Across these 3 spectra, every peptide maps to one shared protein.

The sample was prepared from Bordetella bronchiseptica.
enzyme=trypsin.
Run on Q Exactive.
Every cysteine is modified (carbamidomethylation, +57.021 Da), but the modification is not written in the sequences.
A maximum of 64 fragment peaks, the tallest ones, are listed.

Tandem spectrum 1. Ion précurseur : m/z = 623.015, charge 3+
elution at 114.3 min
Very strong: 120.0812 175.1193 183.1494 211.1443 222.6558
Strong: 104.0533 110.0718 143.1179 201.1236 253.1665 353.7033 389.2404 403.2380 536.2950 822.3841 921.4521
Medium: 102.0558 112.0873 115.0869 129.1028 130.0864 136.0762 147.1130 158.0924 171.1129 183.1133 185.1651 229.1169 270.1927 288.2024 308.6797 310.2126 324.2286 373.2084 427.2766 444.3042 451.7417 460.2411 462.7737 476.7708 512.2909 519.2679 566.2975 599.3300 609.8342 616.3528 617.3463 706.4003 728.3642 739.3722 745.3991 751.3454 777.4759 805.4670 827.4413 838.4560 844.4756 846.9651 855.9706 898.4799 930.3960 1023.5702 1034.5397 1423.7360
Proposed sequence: IREHIGVFAVEGDLRR
How sure: secure
Annotated peaks: [(175.1193, "y1"), (444.3042, "y3"), (222.6558, "y3 2+"), (616.3528, "y5"), (308.6797, "y5 2+"), (745.3991, "y6"), (609.8342, "y11 2+"), (270.1927, "b2"), (536.2950, "b4"), (706.4003, "b6"), (353.7033, "b6 2+"), (805.4670, "b7"), (403.2380, "b7 2+"), (476.7708, "b8 2+"), (1023.5702, "b9"), (512.2909, "b9 2+"), (1423.7360, "b13"), (846.9651, "b15 2+"), (158.0924, "y1-NH3"), (427.2766, "y3-NH3"), (599.3300, "y5-NH3"), (728.3642, "y6-NH3"), (827.4413, "y7-NH3"), (898.4799, "y8-NH3"), (253.1665, "b2-NH3"), (519.2679, "b4-NH3"), (838.4560, "b15-NH3 2+"), (777.4759, "a7"), (617.3463, "precursor-NH3 3+"), (143.1179, "IG-CO internal"), (171.1129, "IG internal"), (201.1236, "VE-CO internal"), (229.1169, "VE internal"), (102.0558, "imm E"), (110.0718, "imm H"), (112.0873, "imm R-NH3"), (120.0812, "imm F")]
Another precursor seems to contribute: IPLVASDTDSVK (2+, m/z 622.84): y1 147.1130, b2 211.1443, b3 324.2286, y7 751.3454, y8 822.3841, y9 921.4521, y10 1034.5397

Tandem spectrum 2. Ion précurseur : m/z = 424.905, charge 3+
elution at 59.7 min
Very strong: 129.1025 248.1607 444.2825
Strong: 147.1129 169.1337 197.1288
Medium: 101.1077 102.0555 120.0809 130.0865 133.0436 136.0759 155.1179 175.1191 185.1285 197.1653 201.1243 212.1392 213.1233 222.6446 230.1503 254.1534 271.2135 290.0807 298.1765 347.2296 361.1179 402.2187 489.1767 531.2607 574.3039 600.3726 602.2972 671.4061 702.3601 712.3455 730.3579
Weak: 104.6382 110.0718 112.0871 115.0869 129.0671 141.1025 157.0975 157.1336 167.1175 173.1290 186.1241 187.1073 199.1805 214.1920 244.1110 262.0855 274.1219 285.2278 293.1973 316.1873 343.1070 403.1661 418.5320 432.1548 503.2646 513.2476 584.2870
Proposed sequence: KICEAAGVPVTK
How sure: secure
Annotated peaks: [(147.1129, "y1"), (248.1607, "y2"), (347.2296, "y3"), (444.2825, "y4"), (222.6446, "y4 2+"), (600.3726, "y6"), (671.4061, "y7"), (402.2187, "b3"), (531.2607, "b4"), (602.2972, "b5"), (730.3579, "b7"), (129.1025, "y1-H2O"), (130.0865, "y1-NH3"), (230.1503, "y2-H2O"), (513.2476, "b4-H2O"), (584.2870, "b5-H2O"), (712.3455, "b7-H2O"), (101.1077, "a1"), (214.1920, "a2"), (503.2646, "a4"), (574.3039, "a5"), (702.3601, "a7"), (129.0671, "AG internal"), (157.0975, "GV internal"), (169.1337, "VP-CO internal"), (173.1290, "VT-CO internal"), (197.1288, "VP internal"), (201.1243, "VT internal"), (262.0855, "CE-CO internal"), (274.1219, "IC internal"), (290.0807, "CE internal"), (298.1765, "PVT internal"), (343.1070, "CEA-H2O internal"), (361.1179, "CEA internal"), (403.1661, "ICE internal"), (432.1548, "CEAA internal"), (102.0555, "imm E"), (133.0436, "imm C(cam)")]

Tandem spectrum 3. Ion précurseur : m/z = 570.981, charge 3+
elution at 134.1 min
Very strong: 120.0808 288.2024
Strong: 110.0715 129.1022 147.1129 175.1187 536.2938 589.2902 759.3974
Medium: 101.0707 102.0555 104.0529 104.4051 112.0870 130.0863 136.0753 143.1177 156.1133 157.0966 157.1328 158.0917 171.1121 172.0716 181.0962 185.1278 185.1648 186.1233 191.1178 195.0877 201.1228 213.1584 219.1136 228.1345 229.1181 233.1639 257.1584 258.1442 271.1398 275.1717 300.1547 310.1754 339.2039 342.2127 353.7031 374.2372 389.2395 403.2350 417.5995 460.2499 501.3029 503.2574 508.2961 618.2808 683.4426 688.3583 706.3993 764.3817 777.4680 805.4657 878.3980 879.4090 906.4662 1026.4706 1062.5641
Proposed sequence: IREHIGVFAVEGDLR
How sure: secure
Annotated peaks: [(175.1187, "y1"), (288.2024, "y2"), (460.2499, "y4"), (589.2902, "y5"), (688.3583, "y6"), (759.3974, "y7"), (906.4662, "y8"), (1062.5641, "y10"), (536.2938, "b4"), (706.3993, "b6"), (353.7031, "b6 2+"), (805.4657, "b7"), (158.0917, "y1-NH3"), (191.1178, "b3-H2O 2+"), (508.2961, "a4"), (777.4680, "a7"), (129.1022, "GV-CO internal"), (143.1177, "IG-CO internal"), (157.0966, "GV internal"), (171.1121, "IG internal"), (201.1228, "VE-CO internal"), (219.1136, "FA internal"), (229.1181, "VE internal"), (300.1547, "AVE internal"), (102.0555, "imm E"), (110.0715, "imm H"), (112.0870, "imm R-NH3"), (120.0808, "imm F")]

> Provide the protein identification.
Small ribosomal subunit protein uS13 (rpsM, Q7WRA0).

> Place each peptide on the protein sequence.
KICEAAGVPVTK (32-43), IREHIGVFAVEGDLR (56-70), IREHIGVFAVEGDLRR (56-71).

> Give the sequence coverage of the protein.
Residue count: 28 covered of 121 total (23%).